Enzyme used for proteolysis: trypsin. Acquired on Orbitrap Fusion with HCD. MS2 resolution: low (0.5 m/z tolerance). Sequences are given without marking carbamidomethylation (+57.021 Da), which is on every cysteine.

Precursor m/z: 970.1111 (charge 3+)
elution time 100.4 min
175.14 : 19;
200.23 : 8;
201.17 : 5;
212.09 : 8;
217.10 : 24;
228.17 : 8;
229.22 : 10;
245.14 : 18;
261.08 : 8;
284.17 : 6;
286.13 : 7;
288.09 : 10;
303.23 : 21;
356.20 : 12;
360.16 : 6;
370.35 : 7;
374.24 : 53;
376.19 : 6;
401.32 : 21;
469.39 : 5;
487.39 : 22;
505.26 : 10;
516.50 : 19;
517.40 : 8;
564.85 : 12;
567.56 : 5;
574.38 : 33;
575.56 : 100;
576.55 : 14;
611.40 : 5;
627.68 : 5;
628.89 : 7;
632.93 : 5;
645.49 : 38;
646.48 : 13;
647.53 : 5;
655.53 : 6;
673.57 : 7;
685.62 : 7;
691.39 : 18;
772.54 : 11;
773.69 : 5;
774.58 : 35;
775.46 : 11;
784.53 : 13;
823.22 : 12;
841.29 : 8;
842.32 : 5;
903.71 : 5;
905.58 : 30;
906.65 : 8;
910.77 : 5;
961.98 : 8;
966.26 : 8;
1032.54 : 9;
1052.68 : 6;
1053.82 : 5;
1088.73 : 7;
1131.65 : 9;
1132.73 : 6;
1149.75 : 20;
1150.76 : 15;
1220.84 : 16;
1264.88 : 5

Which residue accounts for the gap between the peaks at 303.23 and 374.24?
The difference is 71.01, which corresponds to alanine (A), residue mass 71.04.

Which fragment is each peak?
575.56 y10++ | 374.24 y3+ | 645.49 y6+ | 774.58 y7+ | 574.38 y5+ | 905.58 y8+ | 487.39 y4+ | 303.23 y2+ | 1149.75 y10+ | 175.14 y1+ | 691.39 b7+ | 1150.76 y10+ isotope | 646.48 y6+ isotope | 823.22 b16++ | 1131.65 b11+ or y10-H2O+ | 1032.54 b10+ | 906.65 y8+ isotope | 370.35 b4-H2O+ | 1052.68 y9+ | 632.93 y11++ | 1053.82 y9+ isotope | 469.39 y4-H2O+

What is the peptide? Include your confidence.
TGTQSTDPDEVLDGDLDPFMEASLAQR
Est. probability: 99%